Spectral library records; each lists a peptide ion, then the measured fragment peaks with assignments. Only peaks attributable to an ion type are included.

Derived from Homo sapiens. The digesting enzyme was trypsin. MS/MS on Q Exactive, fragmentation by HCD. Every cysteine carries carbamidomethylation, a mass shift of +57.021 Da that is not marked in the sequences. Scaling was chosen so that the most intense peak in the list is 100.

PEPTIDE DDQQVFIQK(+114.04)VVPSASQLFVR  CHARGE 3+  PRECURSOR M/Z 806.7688
<pre>
101.0717 (17) <imm Q>
120.0814 (35) <imm F>
157.0975 (5) <internal PS-CO>
169.1338 (5) <internal VP-CO>
175.1195 (18) <y1>
185.0923 (6) <internal PS>
197.1284 (5) <internal VP>
216.0980 (13) <internal SQ>
228.1352 (5) <internal QV>
231.0614 (10) <b2>
233.1655 (6) <internal FI-CO>
242.1503 (6) <internal IQ>
257.1257 (6) <internal QQ>
261.1600 (5) <internal FI>
314.2194 (6) <internal K(+114.04)V-CO>
342.2158 (6) <internal K(+114.04)V>
359.1204 (11) <b3>
441.2828 (8) <internal K(+114.04)VV>
470.2726 (6) <internal QK(+114.04)V>
484.2888 (5) <internal IQK(+114.04)>
487.1794 (16) <b4>
502.7815 (19) <y9^2+>
552.3140 (6) <y10^2+>
583.3594 (5) <internal IQK(+114.04)V>
586.2468 (13) <b5>
631.3609 (5) <internal FIQK(+114.04)>
733.3173 (6) <b6>
749.4346 (8) <y6>
820.4698 (8) <y7>
846.3974 (5) <b7>
907.5035 (12) <y8>
986.5451 (7) <y9-H2O>
1004.5562 (100) <y9>
1103.6226 (10) <y10>
</pre>
Confidence: very strong

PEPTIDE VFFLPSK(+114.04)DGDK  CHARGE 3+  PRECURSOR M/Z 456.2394
<pre>
120.0814 (100) <imm F>
129.1027 (35) <y1-H2O>
130.0868 (20) <y1-NH3>
147.1132 (24) <y1>
219.1495 (39) <a2>
247.1446 (16) <b2>
319.1617 (6) <y3>
394.2133 (5) <b3>
430.7101 (20) <y7^2+>
487.2529 (4) <y8^2+>
763.3600 (6) <y6>
860.4136 (16) <y7>
</pre>
Confidence: very strong

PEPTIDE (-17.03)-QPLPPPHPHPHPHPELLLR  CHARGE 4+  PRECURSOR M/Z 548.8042
<pre>
110.0719 (100) <imm H>
175.1193 (25) <y1>
181.0974 (30) <a2>
209.0924 (31) <b2>
332.1723 (11) <internal PPH>
370.7383 (30) <y6^2+>
429.2255 (13) <internal PPPH>
469.2311 (15) <internal PHPH>
487.7948 (21) <y8^2+>
514.3727 (19) <y4>
527.2901 (18) <y13^3+>
559.6450 (12) <y14^3+>
566.2852 (14) <internal PPHPH>
591.9954 (48) <y15^3+>
604.8510 (27) <y10^2+>
721.9052 (35) <y12^2+>
740.4707 (57) <y6>
838.9626 (12) <y14^2+>
839.4656 (15) <y14^2+ isotope>
974.5801 (33) <y8>
1208.6980 (11) <y10>
</pre>
Confidence: very strong

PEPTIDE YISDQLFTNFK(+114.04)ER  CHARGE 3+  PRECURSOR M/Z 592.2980
<pre>
101.0717 (25) <imm Q>
120.0814 (50) <imm F>
136.0762 (100) <imm Y>
173.1288 (3) <internal IS-CO>
175.0715 (3) <internal SD-CO>
175.1192 (15) <y1>
201.1237 (3) <internal IS>
203.0665 (12) <internal SD>
214.1552 (3) <internal QL-CO>
216.0983 (4) <internal TN>
221.1288 (2) <internal FT-CO>
233.1651 (2) <internal LF-CO>
242.1500 (5) <internal QL>
244.0932 (9) <internal DQ>
249.1233 (2) <internal FT>
249.1602 (77) <a2>
261.1599 (2) <internal LF>
277.1552 (12) <b2>
304.1621 (9) <y2>
313.1156 (4) <internal SDQ-H2O>
331.1254 (29) <internal SDQ>
357.1778 (3) <internal DQL>
444.2100 (8) <internal ISDQ>
546.3008 (12) <y3>
607.2741 (4) <b5>
639.8361 (2) <y9-H2O^2+>
693.3699 (13) <y4>
790.3868 (4) <y5-NH3>
807.4130 (17) <y5>
891.4346 (5) <y6-NH3>
908.4609 (27) <y6>
1037.5157 (3) <y7-H2O>
1038.5090 (4) <y7-NH3>
1055.5294 (23) <y7>
1168.6149 (5) <y8>
</pre>
Confidence: very strong